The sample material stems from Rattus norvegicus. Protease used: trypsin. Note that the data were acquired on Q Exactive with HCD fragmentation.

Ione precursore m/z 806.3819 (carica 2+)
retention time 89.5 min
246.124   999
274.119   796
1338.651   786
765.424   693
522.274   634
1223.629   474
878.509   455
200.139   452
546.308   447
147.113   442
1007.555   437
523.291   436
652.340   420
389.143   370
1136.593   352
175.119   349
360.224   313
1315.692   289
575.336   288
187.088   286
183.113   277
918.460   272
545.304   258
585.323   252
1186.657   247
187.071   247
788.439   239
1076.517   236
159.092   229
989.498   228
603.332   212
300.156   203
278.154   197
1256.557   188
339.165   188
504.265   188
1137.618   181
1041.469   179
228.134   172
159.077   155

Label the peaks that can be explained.
y1 175.119, y4 523.291, y5 652.340, y6 765.424, y7 878.509, y8 1007.555, y9 1136.593, y10 1223.629, y11 1338.651, b2 274.119, b3 389.143, a2 246.124, internal-EG-CO 159.077, internal-EG 187.071, internal-LEG 300.156, immonium W 159.092

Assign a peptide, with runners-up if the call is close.
#1 SWDSEEILEGYKR, 90%

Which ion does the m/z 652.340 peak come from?
m/z 652.340, ion y5, the last 5 residues (EGYKR), charge 1+.

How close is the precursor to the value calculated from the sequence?
The theoretical m/z is 806.3861, which gives an error of -5.2 ppm.

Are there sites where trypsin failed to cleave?
Missed sites: 1, after K12.

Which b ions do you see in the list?
b2 and b3.